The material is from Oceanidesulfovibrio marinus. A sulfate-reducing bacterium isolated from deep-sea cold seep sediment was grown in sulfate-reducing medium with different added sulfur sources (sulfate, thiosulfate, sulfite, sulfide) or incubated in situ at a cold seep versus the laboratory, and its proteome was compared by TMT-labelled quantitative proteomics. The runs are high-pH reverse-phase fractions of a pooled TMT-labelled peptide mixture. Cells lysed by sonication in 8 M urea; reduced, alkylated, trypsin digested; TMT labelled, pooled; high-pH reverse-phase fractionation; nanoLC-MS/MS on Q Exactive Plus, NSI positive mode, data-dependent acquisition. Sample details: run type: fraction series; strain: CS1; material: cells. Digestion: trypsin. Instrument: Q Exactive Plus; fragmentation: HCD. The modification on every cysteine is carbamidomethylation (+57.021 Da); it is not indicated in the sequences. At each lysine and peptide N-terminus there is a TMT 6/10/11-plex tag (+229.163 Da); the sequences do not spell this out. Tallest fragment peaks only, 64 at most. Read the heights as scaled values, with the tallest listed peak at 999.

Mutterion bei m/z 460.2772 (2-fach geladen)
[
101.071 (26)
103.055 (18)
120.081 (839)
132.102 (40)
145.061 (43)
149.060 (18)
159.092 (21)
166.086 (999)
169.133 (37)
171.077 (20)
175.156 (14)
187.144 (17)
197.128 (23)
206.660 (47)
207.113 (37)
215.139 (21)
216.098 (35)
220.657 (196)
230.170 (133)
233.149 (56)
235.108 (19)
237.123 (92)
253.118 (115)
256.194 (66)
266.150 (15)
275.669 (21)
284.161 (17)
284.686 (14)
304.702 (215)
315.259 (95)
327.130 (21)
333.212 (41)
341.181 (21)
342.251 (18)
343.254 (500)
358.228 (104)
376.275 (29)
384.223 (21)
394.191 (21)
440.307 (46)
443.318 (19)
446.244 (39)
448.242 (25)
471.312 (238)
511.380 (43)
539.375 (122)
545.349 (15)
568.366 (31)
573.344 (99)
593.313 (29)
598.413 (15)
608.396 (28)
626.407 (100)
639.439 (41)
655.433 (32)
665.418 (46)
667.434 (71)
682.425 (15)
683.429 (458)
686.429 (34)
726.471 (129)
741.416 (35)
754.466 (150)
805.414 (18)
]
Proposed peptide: LPVSGAF (98%)
Mods: only the fixed ones | Error: +2.3 ppm | Order not shown by the fragments: none
Ions assigned: [(120.081, "immonium F"), (145.061, "int(SG)"), (166.086, "y1"), (169.133, "int(PV-CO)"), (197.128, "int(PV)"), (216.098, "int(SGA)"), (230.170, "whole tag"), (237.123, "y2"), (266.150, "int(PVS-H2O)"), (284.161, "int(PVS)"), (315.259, "a1"), (341.181, "int(PVSG)"), (343.254, "b1"), (440.307, "b2"), (511.380, "a3"), (539.375, "b3"), (598.413, "a4"), (608.396, "b4-H2O"), (626.407, "b4"), (655.433, "a5"), (665.418, "b5-H2O"), (683.429, "b5"), (726.471, "a6"), (754.466, "b6")]